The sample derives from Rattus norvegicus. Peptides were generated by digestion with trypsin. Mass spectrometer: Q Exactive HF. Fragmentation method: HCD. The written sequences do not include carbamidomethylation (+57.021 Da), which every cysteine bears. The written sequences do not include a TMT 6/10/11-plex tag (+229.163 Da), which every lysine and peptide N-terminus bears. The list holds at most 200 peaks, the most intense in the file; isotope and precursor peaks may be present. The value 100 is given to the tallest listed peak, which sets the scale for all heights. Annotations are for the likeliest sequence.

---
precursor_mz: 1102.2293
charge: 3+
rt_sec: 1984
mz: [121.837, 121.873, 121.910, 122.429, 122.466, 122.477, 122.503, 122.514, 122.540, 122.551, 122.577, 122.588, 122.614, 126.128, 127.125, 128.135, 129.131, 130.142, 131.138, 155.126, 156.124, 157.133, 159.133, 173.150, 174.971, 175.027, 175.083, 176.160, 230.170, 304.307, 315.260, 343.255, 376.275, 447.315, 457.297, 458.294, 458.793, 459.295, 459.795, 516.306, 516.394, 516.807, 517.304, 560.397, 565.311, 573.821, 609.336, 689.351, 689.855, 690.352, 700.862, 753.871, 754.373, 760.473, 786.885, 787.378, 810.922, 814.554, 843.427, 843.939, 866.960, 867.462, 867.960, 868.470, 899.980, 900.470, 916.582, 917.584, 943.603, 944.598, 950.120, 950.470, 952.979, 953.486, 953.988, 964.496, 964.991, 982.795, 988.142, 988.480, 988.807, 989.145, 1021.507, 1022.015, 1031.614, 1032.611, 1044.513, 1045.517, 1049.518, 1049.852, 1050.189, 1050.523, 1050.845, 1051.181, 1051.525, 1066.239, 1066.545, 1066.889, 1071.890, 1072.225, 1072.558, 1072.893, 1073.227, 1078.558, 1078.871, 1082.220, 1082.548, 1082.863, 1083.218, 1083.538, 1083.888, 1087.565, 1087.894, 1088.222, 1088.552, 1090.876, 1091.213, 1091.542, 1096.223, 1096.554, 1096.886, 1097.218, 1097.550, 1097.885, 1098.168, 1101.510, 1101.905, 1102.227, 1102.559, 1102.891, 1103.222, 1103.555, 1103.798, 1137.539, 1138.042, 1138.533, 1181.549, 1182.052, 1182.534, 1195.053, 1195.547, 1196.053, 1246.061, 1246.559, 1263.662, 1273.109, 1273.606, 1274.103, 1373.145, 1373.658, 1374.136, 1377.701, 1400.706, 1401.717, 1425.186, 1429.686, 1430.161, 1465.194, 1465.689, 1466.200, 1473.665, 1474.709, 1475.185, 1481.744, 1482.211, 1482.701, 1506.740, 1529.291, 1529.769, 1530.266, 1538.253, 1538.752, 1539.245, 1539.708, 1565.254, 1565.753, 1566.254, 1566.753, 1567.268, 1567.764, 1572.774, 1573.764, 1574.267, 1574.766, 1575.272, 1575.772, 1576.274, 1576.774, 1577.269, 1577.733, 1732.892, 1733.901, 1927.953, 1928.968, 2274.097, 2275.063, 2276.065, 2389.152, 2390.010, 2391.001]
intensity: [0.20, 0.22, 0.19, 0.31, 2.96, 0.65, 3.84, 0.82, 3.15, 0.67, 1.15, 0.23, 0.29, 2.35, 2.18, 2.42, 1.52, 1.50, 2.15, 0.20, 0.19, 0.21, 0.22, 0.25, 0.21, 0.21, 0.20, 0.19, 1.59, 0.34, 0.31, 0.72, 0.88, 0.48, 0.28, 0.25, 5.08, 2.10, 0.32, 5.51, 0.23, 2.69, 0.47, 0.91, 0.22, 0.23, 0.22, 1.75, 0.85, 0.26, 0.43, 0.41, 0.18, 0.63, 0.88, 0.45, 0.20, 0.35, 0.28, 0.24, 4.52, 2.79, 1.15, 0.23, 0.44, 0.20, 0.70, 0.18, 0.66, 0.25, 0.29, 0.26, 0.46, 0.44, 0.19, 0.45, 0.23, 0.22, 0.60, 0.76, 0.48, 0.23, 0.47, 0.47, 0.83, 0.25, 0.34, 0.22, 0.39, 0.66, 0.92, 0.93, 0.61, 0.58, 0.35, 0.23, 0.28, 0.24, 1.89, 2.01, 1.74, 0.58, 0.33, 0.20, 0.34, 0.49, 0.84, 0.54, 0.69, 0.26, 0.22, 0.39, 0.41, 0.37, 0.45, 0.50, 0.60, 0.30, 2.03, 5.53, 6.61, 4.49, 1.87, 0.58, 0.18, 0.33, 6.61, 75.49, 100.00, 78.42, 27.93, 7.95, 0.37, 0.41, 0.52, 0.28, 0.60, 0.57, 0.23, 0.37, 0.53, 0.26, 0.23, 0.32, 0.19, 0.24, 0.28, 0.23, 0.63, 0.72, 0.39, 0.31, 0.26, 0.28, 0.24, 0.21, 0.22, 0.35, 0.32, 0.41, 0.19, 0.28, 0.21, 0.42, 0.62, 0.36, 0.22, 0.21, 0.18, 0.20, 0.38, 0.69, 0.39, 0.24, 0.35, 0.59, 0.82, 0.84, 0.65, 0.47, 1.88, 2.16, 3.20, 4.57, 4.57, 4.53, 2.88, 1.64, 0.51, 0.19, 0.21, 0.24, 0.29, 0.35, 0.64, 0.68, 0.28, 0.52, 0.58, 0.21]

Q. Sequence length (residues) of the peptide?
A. Residues: 22.

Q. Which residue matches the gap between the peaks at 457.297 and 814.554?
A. gap=357.257; residue=lysine (K) with a TMT 6/10/11-plex tag; residue mass=357.258

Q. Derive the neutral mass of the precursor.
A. Neutral mass: 3303.666 Da; formula: (m/z − 1.00728) × 3.

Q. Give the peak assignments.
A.
reporter 126.128
reporter 127.125
reporter 128.135
reporter 129.131
reporter 130.142
reporter 131.138
whole tag 230.170
a1 315.260
b1 343.255
y1 376.275
y2 447.315
b2 457.297
y6 2+ 458.793
y6 2+ M+1 459.295
y6 2+ M+2 459.795
y7 2+ 516.306
y7 2+ M+1 516.807
y7 2+ M+2 517.304
y3 560.397
y8-NH3 2+ 565.311
y8 2+ 573.821
y9 2+ 609.336
y10 2+ 689.351
y10 2+ M+1 689.855
y10 2+ M+2 690.352
b7 2+ 700.862
y11 2+ 753.871
y11 2+ M+1 754.373
y5 760.473
b9 2+ 786.885
b3 814.554
b10 2+ 843.427
y13 2+ 866.960
y13 2+ M+1 867.462
y13 2+ M+2 867.960
b11 2+ 899.980
y6 916.582
y6 M+1 917.584
b4 943.603
b4 M+1 944.598
y15 2+ 952.979
y15 2+ M+1 953.486
y15 2+ M+2 953.988
b12 2+ 964.496
b12 2+ M+1 964.991
y21 3+ 988.142
y21 3+ M+1 988.480
y21 3+ M+2 988.807
y21 3+ M+3 989.145
y16 2+ 1021.507
y16 2+ M+1 1022.015
y7 1031.614
y7 M+1 1032.611
b13 2+ 1044.513
precursor-H2O 3+ 1096.223
precursor-NH3 3+ 1096.554
precursor-NH3 3+ M+1 1096.886
precursor-NH3 3+ M+2 1097.218
precursor-NH3 3+ M+3 1097.550
precursor 3+ 1102.227
precursor 3+ M+1 1102.559
precursor 3+ M+2 1102.891
precursor 3+ M+3 1103.222
b15 2+ 1137.539
b15 2+ M+1 1138.042
b15 2+ M+2 1138.533
y18 2+ 1181.549
y18 2+ M+1 1182.052
b16 2+ 1195.053
b16 2+ M+1 1195.547
b16 2+ M+2 1196.053
y19 2+ 1246.061
y19 2+ M+1 1246.559
b6 1263.662
b17 2+ 1273.109
b17 2+ M+1 1273.606
b17 2+ M+2 1274.103
b19 2+ 1373.145
b19 2+ M+1 1373.658
y10 1377.701
b7 1400.706
b7 M+1 1401.717
b20 2+ 1429.686
b21 2+ 1465.194
b21 2+ M+1 1465.689
b21 2+ M+2 1466.200
y21 2+ 1481.744
y11 1506.740
b9 1572.774
b9 M+1 1573.764
y13 1732.892
y13 M+1 1733.901
b12 1927.953
b12 M+1 1928.968
b15 2274.097

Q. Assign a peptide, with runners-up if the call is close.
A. INKECCHGDLLECADDRAELAK [99%]